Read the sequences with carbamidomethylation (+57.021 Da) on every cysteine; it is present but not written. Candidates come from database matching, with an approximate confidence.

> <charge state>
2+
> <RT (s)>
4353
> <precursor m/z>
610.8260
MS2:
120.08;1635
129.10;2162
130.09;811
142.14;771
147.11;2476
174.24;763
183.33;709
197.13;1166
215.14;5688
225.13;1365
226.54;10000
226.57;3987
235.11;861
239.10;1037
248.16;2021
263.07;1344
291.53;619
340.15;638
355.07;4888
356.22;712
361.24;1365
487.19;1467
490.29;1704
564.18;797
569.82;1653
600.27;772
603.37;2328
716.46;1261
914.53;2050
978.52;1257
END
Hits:
1. EIDM[Oxidation]LLELTK (confidence 99%)
Mods: oxidation on M4
Formula: C53H93N11O19S
Theoretical neutral mass: 1219.6370 Da
Marked peaks: y1-18 at 129.10, y1-17 at 130.09, y1 at 147.11, a2 at 215.14, b2-18 at 225.13, y2 at 248.16, b3-18 at 340.15, internal LLE at 356.22, y3 at 361.24, b4-18 at 487.19, y4 at 490.29, b5-18 at 600.27, y5 at 603.37, y6 at 716.46, y8-64 at 914.53, y8 at 978.52

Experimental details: Material from Fomitopsis pinicola was analysed. The protein sample was treated with trypsin for digestion. Tandem mass spectra were obtained on Orbitrap Exploris 480.